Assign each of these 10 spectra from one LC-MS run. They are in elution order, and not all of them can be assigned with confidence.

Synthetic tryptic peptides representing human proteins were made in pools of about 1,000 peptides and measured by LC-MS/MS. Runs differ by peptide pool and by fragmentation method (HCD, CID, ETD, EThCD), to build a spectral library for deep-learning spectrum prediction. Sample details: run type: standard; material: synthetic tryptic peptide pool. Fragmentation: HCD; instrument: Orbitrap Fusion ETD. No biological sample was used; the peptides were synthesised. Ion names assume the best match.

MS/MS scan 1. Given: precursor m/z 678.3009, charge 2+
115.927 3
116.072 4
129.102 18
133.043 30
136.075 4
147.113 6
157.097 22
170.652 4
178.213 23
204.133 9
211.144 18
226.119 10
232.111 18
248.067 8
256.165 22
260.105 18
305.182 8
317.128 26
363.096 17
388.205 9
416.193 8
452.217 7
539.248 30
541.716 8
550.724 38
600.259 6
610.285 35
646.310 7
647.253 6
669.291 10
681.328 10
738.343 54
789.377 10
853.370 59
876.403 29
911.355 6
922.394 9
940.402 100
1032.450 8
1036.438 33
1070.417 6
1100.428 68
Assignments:
- 147.113: y(1) +K
- 204.133: y(2) +G
- 305.182: y(3) +T
- 452.217: y(4) +M(+15.99)
- 539.248: y(5) +S
- 610.285: y(6) +A
- 681.328: y(7) +A
- 738.343: y(8) +G
- 853.370: y(9) +D
- 940.402: y(10) +S
- 1100.428: y(11) +C(+57.02)
- 550.724: y(11)++
- 600.259: y(12)++ +V
- 157.097: b(2) +VG
- 256.165: b(3) +V
- 416.193: b(4) +C(+57.02)
- 789.377: y(9)-CH4SO
- 876.403: y(10)-CH4SO
- 922.394: y(10)-H2O
- 1036.438: y(11)-CH4SO
- 541.716: y(11)-H2O++
- 129.102: a(2)
- 388.205: a(4)
- 669.291: parent-H2O++
- 232.111: int VC(+57.02)-CO
- 248.067: int C(+57.02)S
- 260.105: int VC(+57.02)
- 317.128: int GVC(+57.02)
- 363.096: int C(+57.02)SD
- 133.043: Imm-C(cam)
Assignment: VGVC(+57.02)SDGAASM(+15.99)TGK 0.99
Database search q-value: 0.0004
Neutral mass: 1354.587 Da

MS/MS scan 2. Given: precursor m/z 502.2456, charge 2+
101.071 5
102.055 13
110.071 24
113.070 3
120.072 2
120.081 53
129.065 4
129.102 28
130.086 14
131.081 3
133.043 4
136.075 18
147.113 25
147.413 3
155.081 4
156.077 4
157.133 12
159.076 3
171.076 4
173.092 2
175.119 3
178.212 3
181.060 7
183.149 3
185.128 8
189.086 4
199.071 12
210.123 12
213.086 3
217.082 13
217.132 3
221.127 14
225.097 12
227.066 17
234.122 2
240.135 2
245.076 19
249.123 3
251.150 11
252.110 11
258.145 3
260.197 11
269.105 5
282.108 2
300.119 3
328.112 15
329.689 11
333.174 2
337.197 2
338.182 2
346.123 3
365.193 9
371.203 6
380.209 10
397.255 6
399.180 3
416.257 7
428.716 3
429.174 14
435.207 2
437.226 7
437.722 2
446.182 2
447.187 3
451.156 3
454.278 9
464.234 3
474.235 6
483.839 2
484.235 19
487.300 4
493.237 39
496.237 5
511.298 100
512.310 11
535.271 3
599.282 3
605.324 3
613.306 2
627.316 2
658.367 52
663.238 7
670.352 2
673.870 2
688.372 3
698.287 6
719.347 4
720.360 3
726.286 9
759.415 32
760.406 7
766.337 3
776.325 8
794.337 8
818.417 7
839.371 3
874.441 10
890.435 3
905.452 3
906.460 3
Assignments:
- 147.113: y(1) +K
- 260.197: y(2) +L
- 397.255: y(3) +H
- 454.278: y(4) +G
- 511.298: y(5) +G
- 658.367: y(6) +F
- 329.689: y(6)++
- 759.415: y(7) +T
- 380.209: y(7)++
- 874.441: y(8) +D
- 437.722: y(8)++
- 245.076: b(2) +ED
- 346.123: b(3) +T
- 129.102: y(1)-H2O
- 130.086: y(1)-NH3
- 371.203: y(7)-H2O++
- 428.716: y(8)-H2O++
- 227.066: b(2)-H2O
- 328.112: b(3)-H2O
- 726.286: b(7)-H2O
- 839.371: b(8)-H2O
- 102.055: a(1)
- 217.082: a(2)
- 493.237: parent-H2O++
- 221.127: int TF-CO
- 249.123: int TF
- 251.150: int HL
- 252.110: int GGH
- 365.193: int GGHL
- 399.180: int FGGH
- 110.071: Imm-H
- 120.081: Imm-F
- 512.310: y(5) isotope
- 760.406: y(7) isotope
Assignment: EDTFGGHLK 0.99
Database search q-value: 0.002
Neutral mass: 1002.477 Da

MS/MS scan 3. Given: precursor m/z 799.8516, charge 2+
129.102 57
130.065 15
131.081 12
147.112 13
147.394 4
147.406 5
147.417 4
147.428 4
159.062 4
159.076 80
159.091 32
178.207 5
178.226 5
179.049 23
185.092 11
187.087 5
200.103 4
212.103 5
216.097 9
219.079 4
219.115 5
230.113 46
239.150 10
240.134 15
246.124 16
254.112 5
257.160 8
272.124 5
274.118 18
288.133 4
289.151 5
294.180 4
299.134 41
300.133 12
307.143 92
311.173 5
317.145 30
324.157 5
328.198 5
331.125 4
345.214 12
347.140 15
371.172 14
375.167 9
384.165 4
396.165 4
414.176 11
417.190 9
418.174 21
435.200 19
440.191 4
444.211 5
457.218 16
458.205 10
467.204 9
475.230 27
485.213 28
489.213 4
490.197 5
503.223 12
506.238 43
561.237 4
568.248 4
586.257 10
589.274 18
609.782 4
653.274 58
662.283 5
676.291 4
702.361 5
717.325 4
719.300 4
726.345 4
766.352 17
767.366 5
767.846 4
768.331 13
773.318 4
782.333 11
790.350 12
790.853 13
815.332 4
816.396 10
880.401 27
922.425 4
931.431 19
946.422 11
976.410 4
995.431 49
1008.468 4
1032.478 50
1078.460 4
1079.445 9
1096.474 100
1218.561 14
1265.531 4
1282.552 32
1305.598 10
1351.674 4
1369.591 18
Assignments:
- 179.049: y(1) +C(+57.02)
- 307.143: y(2) +K
- 435.200: y(3) +Q
- 506.238: y(4) +A
- 653.274: y(5) +M(+15.99)
- 766.352: y(6) +I
- 880.401: y(7) +N
- 995.431: y(8) +D
- 1096.474: y(9) +T
- 1282.552: y(10) +W
- 1369.591: y(11) +S
- 159.076: b(2) +TG
- 230.113: b(3) +A
- 317.145: b(4) +S
- 503.223: b(5) +W
- 719.300: b(7) +TD
- 946.422: b(9) +NI
- 417.190: y(3)-H2O
- 418.174: y(3)-NH3
- 489.213: y(4)-NH3
- 589.274: y(5)-CH4SO
- 702.361: y(6)-CH4SO
- 816.396: y(7)-CH4SO
- 931.431: y(8)-CH4SO
- 1032.478: y(9)-CH4SO
- 1078.460: y(9)-H2O
- 1079.445: y(9)-NH3
- 1218.561: y(10)-CH4SO
- 1265.531: y(10)-NH3
- 1305.598: y(11)-CH4SO
- 676.291: y(11)-H2O++
- 212.103: b(3)-H2O
- 299.134: b(4)-H2O
- 485.213: b(5)-H2O
- 586.257: b(6)-H2O
- 815.332: b(8)-H2O
- 131.081: a(2)
- 289.151: a(4)
- 475.230: a(5)
- 767.846: parent-CH4SO++
- 200.103: int AQ
- 216.097: int GAS
- 219.079: int M(+15.99)A
- 246.124: int SW-CO
- 257.160: int QK
- 274.118: int SW
- 288.133: int WT
- 328.198: int AQK
- 331.125: int TDN
- 347.140: int M(+15.99)AQ
- 375.167: int SWT
- 444.211: int TDNI
- 490.197: int SWTD
- 159.091: Imm-W
- 300.133: b(4)-H2O isotope
- 767.366: y(6) isotope
Assignment: TGASWTDNIM(+15.99)AQKC(+57.02) 0.99
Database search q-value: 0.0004
Neutral mass: 1597.689 Da

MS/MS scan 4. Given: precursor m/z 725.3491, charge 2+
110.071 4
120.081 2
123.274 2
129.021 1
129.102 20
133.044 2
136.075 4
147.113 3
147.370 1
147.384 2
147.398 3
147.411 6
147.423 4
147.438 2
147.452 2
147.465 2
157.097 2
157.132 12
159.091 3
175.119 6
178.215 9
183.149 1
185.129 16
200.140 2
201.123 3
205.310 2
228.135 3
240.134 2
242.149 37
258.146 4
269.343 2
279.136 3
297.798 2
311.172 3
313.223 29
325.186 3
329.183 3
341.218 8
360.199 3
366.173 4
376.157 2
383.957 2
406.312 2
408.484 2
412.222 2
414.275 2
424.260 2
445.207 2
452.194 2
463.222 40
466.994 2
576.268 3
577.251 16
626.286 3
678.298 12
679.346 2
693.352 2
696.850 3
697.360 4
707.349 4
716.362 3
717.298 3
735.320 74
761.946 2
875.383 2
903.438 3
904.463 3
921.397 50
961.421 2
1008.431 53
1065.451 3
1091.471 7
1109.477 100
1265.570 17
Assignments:
- 175.119: y(1) +R
- 360.199: y(3) +GQ
- 577.251: y(5) +GC(+57.02)
- 678.298: y(6) +T
- 735.320: y(7) +G
- 921.397: y(8) +W
- 1008.431: y(9) +S
- 1109.477: y(10) +T
- 1265.570: y(12) +GV
- 185.129: b(2) +LA
- 242.149: b(3) +G
- 341.218: b(4) +V
- 452.194: y(8)-H2O++
- 1091.471: y(10)-H2O
- 697.360: b(7)-H2O
- 157.132: a(2)
- 313.223: a(4)
- 129.102: int GV-CO
- 157.097: int GV
- 201.123: int VT
- 228.135: int AGV
- 240.134: int GVT-H2O
- 258.146: int GVT
- 329.183: int AGVT
- 133.044: Imm-C(cam)
- 159.091: Imm-W
Assignment: LAGVTSWGTGC(+57.02)GQR 0.99
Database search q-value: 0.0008
Neutral mass: 1448.684 Da

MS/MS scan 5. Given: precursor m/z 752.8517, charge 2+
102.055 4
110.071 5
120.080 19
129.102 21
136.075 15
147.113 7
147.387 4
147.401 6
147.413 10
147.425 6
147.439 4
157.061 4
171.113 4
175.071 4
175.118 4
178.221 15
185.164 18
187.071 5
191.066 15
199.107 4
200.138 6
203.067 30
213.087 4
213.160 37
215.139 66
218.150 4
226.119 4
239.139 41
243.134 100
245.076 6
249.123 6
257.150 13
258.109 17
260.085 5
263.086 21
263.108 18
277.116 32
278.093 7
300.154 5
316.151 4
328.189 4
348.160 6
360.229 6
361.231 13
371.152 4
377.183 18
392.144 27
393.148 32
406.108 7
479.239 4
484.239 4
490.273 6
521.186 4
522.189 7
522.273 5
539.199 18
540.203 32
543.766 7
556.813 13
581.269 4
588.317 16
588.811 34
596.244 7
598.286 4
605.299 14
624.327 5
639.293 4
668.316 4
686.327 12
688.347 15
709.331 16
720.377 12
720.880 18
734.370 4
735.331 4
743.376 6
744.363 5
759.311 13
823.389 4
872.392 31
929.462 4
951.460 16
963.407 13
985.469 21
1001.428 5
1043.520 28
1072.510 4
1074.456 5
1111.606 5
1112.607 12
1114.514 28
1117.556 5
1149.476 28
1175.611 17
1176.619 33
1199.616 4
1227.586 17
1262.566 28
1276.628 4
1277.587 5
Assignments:
- 191.066: y(2) +DG
- 278.093: y(3) +S
- 963.407: y(9)
- 1149.476: y(11) +GE
- 1262.566: y(12) +L
- 243.134: b(2) +LE
- 686.327: b(7)
- 823.389: b(8) +H
- 951.460: b(9) +Q
- 1114.514: b(10) +Y
- 1227.586: b(11) +L
- 260.085: y(3)-H2O
- 1074.456: y(10)-H2O
- 668.316: b(7)-H2O
- 605.299: b(11)-H2O++
- 215.139: a(2)
- 1199.616: a(11)
- 300.154: int ELG
- 316.151: int LSD
- 102.055: Imm-E
- 110.071: Imm-H
- 136.075: Imm-Y
Assignment: LELGESGHQYLSDG 0.99
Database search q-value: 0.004
Neutral mass: 1503.689 Da

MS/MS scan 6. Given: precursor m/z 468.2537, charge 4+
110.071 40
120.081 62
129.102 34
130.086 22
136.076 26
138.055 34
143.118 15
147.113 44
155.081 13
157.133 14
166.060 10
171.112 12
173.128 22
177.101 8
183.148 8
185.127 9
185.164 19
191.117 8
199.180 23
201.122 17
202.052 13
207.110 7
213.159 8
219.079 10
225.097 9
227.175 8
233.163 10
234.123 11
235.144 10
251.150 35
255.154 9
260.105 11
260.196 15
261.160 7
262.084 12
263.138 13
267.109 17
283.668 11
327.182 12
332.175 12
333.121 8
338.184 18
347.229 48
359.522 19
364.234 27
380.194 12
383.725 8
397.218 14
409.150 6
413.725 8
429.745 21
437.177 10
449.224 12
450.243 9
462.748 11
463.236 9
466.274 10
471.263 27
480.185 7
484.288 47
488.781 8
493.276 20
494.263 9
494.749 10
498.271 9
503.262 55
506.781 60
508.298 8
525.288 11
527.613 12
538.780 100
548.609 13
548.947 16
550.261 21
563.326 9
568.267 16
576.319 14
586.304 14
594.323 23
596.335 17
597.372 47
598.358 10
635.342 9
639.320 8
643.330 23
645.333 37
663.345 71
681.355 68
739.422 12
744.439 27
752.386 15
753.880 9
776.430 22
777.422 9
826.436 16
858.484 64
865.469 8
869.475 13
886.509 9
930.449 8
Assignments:
- 147.113: y(1) +K
- 260.196: y(2) +I
- 347.229: y(3) +S
- 484.288: y(4) +H
- 597.372: y(5) +L
- 744.439: y(6) +F
- 858.484: y(7) +N
- 429.745: y(7)++
- 503.262: y(8)++ +M(+15.99)
- 538.780: y(9)++ +A
- 359.522: y(9)+++
- 397.218: y(10)+++ +L
- 753.880: y(13)++ +ETS
- 548.609: y(14)+++ +H
- 586.304: y(15)+++ +I
- 227.175: b(2) +II
- 364.234: b(3) +H
- 493.276: b(4) +E
- 594.323: b(5) +T
- 681.355: b(6) +S
- 865.469: b(8) +LA
- 129.102: y(1)-H2O
- 130.086: y(1)-NH3
- 466.274: y(4)-H2O
- 471.263: y(8)-CH4SO++
- 494.749: y(8)-NH3++
- 506.781: y(9)-CH4SO++
- 576.319: b(5)-H2O
- 663.345: b(6)-H2O
- 332.175: b(6)-H2O++
- 776.430: b(7)-H2O
- 199.180: a(2)
- 157.133: int LA-CO
- 173.128: int SL-CO
- 185.127: int LA
- 201.122: int SL
- 219.079: int AM(+15.99)
- 225.097: int HS
- 233.163: int FL-CO
- 251.150: int IH
- 261.160: int FL
- 262.084: int M(+15.99)N
- 267.109: int HE
- 333.121: int AM(+15.99)N
- 338.184: int LHS
- 380.194: int IHE
- 409.150: int M(+15.99)NF
- 480.185: int AM(+15.99)NF
- 110.071: Imm-H
- 120.081: Imm-F
- 548.947: y(14)+++ isotope
- 777.422: b(7)-H2O isotope
Assignment: IIHETSLAM(+15.99)NFLHSIK 0.99
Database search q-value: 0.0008
Neutral mass: 1868.986 Da

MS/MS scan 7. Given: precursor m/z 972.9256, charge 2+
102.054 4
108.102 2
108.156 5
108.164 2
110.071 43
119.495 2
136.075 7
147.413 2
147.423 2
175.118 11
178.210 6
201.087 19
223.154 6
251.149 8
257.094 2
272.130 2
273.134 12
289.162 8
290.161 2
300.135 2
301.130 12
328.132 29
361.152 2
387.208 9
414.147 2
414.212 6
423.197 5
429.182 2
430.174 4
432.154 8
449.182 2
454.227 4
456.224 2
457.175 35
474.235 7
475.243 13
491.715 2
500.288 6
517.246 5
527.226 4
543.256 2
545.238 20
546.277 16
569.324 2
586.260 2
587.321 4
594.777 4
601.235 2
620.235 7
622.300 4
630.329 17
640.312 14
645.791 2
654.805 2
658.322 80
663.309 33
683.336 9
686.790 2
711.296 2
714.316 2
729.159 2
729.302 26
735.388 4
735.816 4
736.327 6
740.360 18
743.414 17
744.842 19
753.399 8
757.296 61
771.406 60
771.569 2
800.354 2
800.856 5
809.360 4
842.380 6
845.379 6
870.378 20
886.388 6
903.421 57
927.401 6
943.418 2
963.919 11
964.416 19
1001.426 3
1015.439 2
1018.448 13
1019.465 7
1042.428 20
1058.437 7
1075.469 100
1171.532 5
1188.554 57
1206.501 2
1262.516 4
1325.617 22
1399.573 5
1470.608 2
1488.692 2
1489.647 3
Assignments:
- 175.118: y(1) +R
- 289.162: y(2) +N
- 475.243: y(3) +W
- 546.277: y(4) +A
- 683.336: y(5) +H
- 740.360: y(6) +G
- 903.421: y(7) +Y
- 1018.448: y(8) +D
- 1075.469: y(9) +G
- 1188.554: y(10) +L
- 594.777: y(10)++
- 1325.617: y(11) +H
- 663.309: y(11)++
- 744.842: y(12)++ +Y
- 809.360: y(13)++ +E
- 257.094: b(2) +C(+39.99)L
- 328.132: b(3) +A
- 457.175: b(4) +E
- 620.235: b(5) +Y
- 757.296: b(6) +H
- 870.378: b(7) +L
- 927.401: b(8) +G
- 1042.428: b(9) +D
- 1262.516: b(11) +YG
- 1399.573: b(12) +H
- 1470.608: b(13) +A
- 886.388: y(7)-NH3
- 1001.426: y(8)-NH3
- 1058.437: y(9)-NH3
- 1171.532: y(10)-NH3
- 736.327: y(12)-NH3++
- 800.354: y(13)-H2O++
- 800.856: y(13)-NH3++
- 300.135: a(3)
- 429.182: a(4)
- 729.302: a(6)
- 842.380: a(7)
- 963.919: parent-H2O++
- 964.416: parent-NH3++
- 201.087: int AE
- 223.154: int HL-CO
- 251.149: int HL
- 273.134: int YH-CO
- 301.130: int YH
- 414.212: int YHL
- 423.197: int HLGD
- 430.174: int EYH
- 543.256: int EYHL
- 102.054: Imm-E
- 110.071: Imm-H
- 136.075: Imm-Y
- 290.161: y(2) isotope
- 1019.465: y(8) isotope
Assignment: C(+39.99)LAEYHLGDYGHAWNR 0.75
Neutral mass: 1943.837 Da

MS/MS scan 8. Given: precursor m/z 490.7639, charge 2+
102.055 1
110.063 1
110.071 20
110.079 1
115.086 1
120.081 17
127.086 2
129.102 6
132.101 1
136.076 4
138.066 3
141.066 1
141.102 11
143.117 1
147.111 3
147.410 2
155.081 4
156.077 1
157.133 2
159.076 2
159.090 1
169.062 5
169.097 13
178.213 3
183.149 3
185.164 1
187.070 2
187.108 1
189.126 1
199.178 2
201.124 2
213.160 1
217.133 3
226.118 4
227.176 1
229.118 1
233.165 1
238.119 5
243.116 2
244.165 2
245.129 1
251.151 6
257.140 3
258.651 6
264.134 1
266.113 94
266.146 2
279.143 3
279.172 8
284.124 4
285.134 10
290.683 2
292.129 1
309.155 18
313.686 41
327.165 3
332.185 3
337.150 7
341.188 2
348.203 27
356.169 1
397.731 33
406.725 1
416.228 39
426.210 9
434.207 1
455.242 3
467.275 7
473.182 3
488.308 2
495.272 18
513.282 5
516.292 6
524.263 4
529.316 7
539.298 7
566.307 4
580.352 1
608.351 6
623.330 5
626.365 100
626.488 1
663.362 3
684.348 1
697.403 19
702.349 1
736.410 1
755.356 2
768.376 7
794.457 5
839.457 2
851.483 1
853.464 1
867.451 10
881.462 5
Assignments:
- 132.101: y(1) +L
- 279.172: y(2) +F
- 416.228: y(3) +H
- 529.316: y(4) +L
- 626.365: y(5) +P
- 313.686: y(5)++
- 697.403: y(6) +A
- 794.457: y(7) +P
- 397.731: y(7)++
- 851.483: y(8) +G
- 187.070: b(2) +EG
- 284.124: b(3) +P
- 702.349: b(7)
- 169.062: b(2)-H2O
- 266.113: b(3)-H2O
- 337.150: b(4)-H2O
- 434.207: b(5)-H2O
- 684.348: b(7)-H2O
- 102.055: a(1)
- 159.076: a(2)
- 127.086: int GP-CO
- 141.102: int PA-CO
- 155.081: int GP
- 169.097: int PA
- 226.118: int GPA
- 251.151: int LH
- 257.140: int HF-CO
- 266.146: int PAP
- 285.134: int HF
- 348.203: int PLH
- 495.272: int PLHF
- 516.292: int PAPLH
- 663.362: int PAPLHF
- 110.071: Imm-H
- 120.081: Imm-F
Assignment: EGPAPLHFL 0.99
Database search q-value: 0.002
Neutral mass: 979.513 Da

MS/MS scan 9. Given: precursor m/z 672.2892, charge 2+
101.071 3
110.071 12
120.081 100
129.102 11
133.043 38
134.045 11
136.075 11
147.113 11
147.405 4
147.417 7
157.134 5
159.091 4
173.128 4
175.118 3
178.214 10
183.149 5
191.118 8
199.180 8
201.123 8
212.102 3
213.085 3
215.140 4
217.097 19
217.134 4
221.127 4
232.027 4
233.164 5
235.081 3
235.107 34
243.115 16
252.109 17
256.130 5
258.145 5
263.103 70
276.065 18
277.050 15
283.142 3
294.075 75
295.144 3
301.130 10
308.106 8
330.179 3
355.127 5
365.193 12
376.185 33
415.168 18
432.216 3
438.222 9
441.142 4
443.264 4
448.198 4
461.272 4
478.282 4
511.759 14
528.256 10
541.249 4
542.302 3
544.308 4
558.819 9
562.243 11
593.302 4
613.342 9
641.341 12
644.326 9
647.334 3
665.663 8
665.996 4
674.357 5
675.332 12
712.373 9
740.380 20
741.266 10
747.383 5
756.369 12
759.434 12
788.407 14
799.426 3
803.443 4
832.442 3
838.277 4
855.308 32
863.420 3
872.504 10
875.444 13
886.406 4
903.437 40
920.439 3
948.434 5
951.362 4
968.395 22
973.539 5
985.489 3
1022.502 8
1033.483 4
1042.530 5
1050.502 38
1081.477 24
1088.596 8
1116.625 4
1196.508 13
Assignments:
- 134.045: y(1) +D
- 294.075: y(2) +C(+57.02)
- 441.142: y(3) +F
- 741.266: y(5) +HY
- 855.308: y(6) +N
- 968.395: y(7) +I
- 1081.477: y(8) +L
- 1196.508: y(9) +D
- 263.103: b(2) +FD
- 376.185: b(3) +L
- 740.380: b(6) +INH
- 903.437: b(7) +Y
- 1050.502: b(8) +F
- 276.065: y(2)-H2O
- 838.277: y(6)-NH3
- 951.362: y(7)-NH3
- 886.406: b(7)-NH3
- 1033.483: b(8)-NH3
- 235.107: a(2)
- 712.373: a(6)
- 875.444: a(7)
- 1022.502: a(8)
- 252.109: int NH
- 301.130: int HY
- 308.106: int FC(+57.02)
- 365.193: int INH
- 415.168: int NHY
- 448.198: int HYF
- 478.282: int LINH
- 528.256: int INHY
- 562.243: int NHYF
- 110.071: Imm-H
- 120.081: Imm-F
- 133.043: Imm-C(cam)
- 136.075: Imm-Y
Assignment: FDLINHYFC(+57.02)D 0.99
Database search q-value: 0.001
Neutral mass: 1342.564 Da

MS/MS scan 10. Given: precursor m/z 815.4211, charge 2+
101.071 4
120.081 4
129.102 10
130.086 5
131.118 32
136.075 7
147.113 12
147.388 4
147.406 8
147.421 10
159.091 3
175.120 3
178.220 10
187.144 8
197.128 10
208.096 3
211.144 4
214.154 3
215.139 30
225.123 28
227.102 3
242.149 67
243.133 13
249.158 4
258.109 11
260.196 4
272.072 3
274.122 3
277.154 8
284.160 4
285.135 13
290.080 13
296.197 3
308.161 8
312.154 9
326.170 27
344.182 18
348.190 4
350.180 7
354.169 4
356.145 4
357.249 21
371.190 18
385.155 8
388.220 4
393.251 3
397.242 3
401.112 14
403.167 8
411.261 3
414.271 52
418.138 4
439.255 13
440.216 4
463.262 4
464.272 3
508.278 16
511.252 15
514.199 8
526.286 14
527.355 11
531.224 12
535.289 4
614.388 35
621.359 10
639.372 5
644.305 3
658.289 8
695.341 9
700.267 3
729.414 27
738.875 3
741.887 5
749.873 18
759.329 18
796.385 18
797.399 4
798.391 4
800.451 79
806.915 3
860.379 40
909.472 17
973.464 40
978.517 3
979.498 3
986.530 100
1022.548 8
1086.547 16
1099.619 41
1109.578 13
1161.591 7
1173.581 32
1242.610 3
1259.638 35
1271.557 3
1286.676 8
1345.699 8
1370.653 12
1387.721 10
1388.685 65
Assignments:
- 147.113: y(1) +K
- 260.196: y(2) +L
- 357.249: y(3) +P
- 414.271: y(4) +G
- 527.355: y(5) +L
- 614.388: y(6) +S
- 729.414: y(7) +D
- 800.451: y(8) +A
- 986.530: y(9) +W
- 1099.619: y(10) +L
- 1259.638: y(11) +C(+57.02)
- 1388.685: y(12) +E
- 242.149: b(2) +LQ
- 371.190: b(3) +E
- 531.224: b(4) +C(+57.02)
- 644.305: b(5) +L
- 1370.653: b(12)
- 129.102: y(1)-H2O
- 130.086: y(1)-NH3
- 397.242: y(4)-NH3
- 1242.610: y(11)-NH3
- 749.873: y(13)-H2O++
- 225.123: b(2)-NH3
- 354.169: b(3)-NH3
- 514.199: b(4)-NH3
- 214.154: a(2)
- 806.915: parent-NH3++
- 211.144: int PL
- 258.109: int QE
- 272.072: int EC(+57.02)-H2O
- 274.122: int C(+57.02)L
- 290.080: int EC(+57.02)
- 385.155: int EC(+57.02)L-H2O
- 403.167: int EC(+57.02)L
- 418.138: int QEC(+57.02)
- 101.071: Imm-Q
- 159.091: Imm-W
Assignment: LQEC(+57.02)LWADSLGPLK 0.99
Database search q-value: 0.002
Neutral mass: 1628.828 Da